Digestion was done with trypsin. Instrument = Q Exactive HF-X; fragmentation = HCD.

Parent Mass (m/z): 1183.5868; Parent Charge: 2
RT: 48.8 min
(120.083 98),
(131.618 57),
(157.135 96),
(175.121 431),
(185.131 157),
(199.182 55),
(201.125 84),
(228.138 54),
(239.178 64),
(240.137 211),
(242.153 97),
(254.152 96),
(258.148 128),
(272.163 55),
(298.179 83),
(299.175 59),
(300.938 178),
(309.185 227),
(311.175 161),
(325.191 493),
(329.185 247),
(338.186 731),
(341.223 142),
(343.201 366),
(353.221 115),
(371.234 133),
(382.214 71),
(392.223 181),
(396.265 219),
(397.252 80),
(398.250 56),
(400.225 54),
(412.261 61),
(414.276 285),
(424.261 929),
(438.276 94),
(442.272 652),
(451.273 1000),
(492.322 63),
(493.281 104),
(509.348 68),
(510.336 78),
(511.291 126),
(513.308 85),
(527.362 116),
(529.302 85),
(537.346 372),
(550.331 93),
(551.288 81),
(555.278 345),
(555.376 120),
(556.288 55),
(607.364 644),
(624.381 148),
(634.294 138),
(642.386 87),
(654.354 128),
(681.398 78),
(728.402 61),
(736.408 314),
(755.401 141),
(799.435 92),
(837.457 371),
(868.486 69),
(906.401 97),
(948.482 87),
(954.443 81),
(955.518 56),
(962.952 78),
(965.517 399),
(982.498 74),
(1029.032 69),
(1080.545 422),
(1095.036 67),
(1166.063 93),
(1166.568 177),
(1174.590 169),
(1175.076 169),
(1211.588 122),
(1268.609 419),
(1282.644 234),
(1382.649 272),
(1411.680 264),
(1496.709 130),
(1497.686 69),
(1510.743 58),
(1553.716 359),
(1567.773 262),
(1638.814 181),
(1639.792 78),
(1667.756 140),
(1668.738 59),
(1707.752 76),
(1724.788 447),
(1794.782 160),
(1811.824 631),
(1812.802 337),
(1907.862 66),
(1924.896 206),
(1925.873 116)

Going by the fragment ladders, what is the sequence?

A neutral mass of 2365.159 Da follows from the precursor at m/z 1183.5868 with charge 2+.

The y series goes from the C-terminus, and its starting value is water plus a proton (19.018):
y1 175.121: +156.103 = R
y2 338.186: +163.065 = Y
y3 451.273: +113.087 = L/I
y 607.364: +156.091 = a gap that could be R, or G + V
y 736.408: +129.044 = E
y 837.457: +101.049 = T
y 965.517: +128.060 = Q
y 1080.545: +115.028 = D
y 1211.588: +131.043 = M
y 1268.609: +57.021 = G
y 1382.649: +114.040 = N
y 1496.709: +114.060 = N
y 1553.716: +57.007 = G
y 1667.756: +114.040 = N
y 1724.788: +57.032 = G
y 1811.824: +87.036 = S
y 1924.896: +113.072 = L/I
What remains between the final y ion and the whole peptide (MH+)? 441.27 = a gap that this step does not resolve

b ions in order from the N-terminus, measured from a proton (1.007):
b2 185.131: +184.124 = a gap that could be A + L/I
b3 242.153: +57.022 = G
b4 343.201: +101.048 = T
b5 442.272: +99.071 = V
b7 642.386: +200.114 = a gap that could be L/I + S, or T + V

What the steps support is <gap 184.124>GTVLSGNGNNGMDQTE<gap 156.091>LYR; they leave the rest open. L stands for leucine or isoleucine, which have the same mass.

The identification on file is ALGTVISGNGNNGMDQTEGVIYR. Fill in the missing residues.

184.124: AL, 184.121 by calculation
156.091: GV, 156.090 by calculation
Total: 2365.133 Da calculated, 2365.159 Da from the precursor.

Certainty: 99%
Peak labels: 157.14 -> a_2; 175.12 -> y_1; 185.13 -> b_2; 201.13 -> TV internal; 240.14 -> GTV-H2O internal; 242.15 -> b_3; 254.15 -> LGT-H2O internal; 258.15 -> GTV internal; 272.16 -> LGT internal; 325.19 -> b_4-H2O; 338.19 -> y_2; 343.20 -> b_4; 371.23 -> LGTV internal; 414.28 -> a_5; 424.26 -> b_5-H2O; 442.27 -> b_5; 451.27 -> y_3; 537.35 -> b_6-H2O; 607.36 -> y_5; 624.38 -> b_7-H2O; 642.39 -> b_7; 681.40 -> b_8-H2O; 736.41 -> y_6; 837.46 -> y_7; 948.48 -> y_8-NH3; 954.44 -> y_18-NH3²⁺; 962.95 -> y_18²⁺; 965.52 -> y_8; 1080.55 -> y_9; 1174.59 -> precursor-H2O²⁺; 1175.08 -> precursor-NH3²⁺; 1211.59 -> y_10; 1268.61 -> y_11; 1382.65 -> y_12; 1496.71 -> y_13; 1553.72 -> y_14; 1667.76 -> y_15; 1707.75 -> y_16-NH3; 1724.79 -> y_16; 1794.78 -> y_17-NH3; 1811.82 -> y_17; 1907.86 -> y_18-NH3; 1924.90 -> y_18